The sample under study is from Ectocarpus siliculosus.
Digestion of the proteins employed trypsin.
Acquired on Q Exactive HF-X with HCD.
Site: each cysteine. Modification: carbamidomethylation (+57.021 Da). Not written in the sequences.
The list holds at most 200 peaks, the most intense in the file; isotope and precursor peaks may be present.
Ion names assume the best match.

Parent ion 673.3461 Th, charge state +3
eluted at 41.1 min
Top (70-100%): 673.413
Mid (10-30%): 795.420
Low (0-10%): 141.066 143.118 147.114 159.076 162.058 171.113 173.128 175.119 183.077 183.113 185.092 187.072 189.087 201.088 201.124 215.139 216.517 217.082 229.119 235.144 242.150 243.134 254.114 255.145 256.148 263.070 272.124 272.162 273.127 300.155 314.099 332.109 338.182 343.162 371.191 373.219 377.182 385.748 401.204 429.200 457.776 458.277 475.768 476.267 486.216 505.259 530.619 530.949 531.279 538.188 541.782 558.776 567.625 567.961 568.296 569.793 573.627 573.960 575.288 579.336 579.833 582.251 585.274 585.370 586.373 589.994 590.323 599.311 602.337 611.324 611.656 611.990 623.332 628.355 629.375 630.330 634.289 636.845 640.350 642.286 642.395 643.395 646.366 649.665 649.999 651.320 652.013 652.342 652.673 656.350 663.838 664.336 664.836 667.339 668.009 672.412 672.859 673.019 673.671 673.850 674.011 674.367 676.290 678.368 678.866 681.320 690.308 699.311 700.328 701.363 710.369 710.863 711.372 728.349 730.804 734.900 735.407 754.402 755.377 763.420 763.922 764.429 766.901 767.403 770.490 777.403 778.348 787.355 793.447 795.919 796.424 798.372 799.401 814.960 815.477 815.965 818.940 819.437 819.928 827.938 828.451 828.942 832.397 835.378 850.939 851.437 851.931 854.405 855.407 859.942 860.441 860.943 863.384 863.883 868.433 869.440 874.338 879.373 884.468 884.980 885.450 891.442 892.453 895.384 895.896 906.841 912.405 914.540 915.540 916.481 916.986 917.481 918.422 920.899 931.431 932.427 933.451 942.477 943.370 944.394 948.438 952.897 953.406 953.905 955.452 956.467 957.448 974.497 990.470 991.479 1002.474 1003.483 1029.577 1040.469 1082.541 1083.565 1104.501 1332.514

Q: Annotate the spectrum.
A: y1 +R at 175.12; y5 at 585.37; y6 +G at 642.40; y7 +K at 770.49; y7++ at 385.75; y9 +GS at 914.54; y9++ at 457.78; y10 +D at 1029.58; y11++ +K at 579.34; y12++ +D at 636.85; y13++ +M[Oxidation] at 710.37; y14++ +I at 766.90; y15++ +G at 795.42; y16++ +E at 859.94; y16+++ at 573.63; y17++ +I at 916.48; y17+++ at 611.32; y18+++ +D at 649.67; b2 +AD at 187.07; b3 +I at 300.16; b4 +E at 429.20; b5 +G at 486.22; b6 +I at 599.31; b10 at 1104.50; y13-CH4SO++ at 678.37; y13-H2O++ at 701.36; y15-CH4SO++ at 763.42; y16-CH4SO++ at 827.94; y16-H2O++ at 850.94; a2 at 159.08; a3 at 272.16; a4 at 401.20; prec-CH4SO+++ at 652.01; prec-H2O+++ at 667.34; y9++ iso1 at 458.28; y16+++ iso1 at 573.96; y11++ iso1 at 579.83; y5 iso1 at 586.37; y17+++ iso1 at 611.66; y17+++ iso2 at 611.99; y6 iso1 at 643.40; y18+++ iso1 at 650.00; prec-CH4SO+++ iso1 at 652.34; prec-CH4SO+++ iso2 at 652.67; y13-CH4SO++ iso1 at 678.87; y15-CH4SO++ iso1 at 763.92; y15-CH4SO++ iso2 at 764.43; y14++ iso1 at 767.40; y15++ iso1 at 795.92; y15++ iso2 at 796.42; y16-H2O++ iso1 at 851.44; y16-H2O++ iso2 at 851.93; y16++ iso1 at 860.44; y16++ iso2 at 860.94; y9 iso1 at 915.54; y17++ iso1 at 916.99; y17++ iso2 at 917.48

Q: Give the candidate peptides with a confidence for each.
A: ADIEGIM[Oxidation]DKDGSKGPTLVR
Confidence in the match: 0.99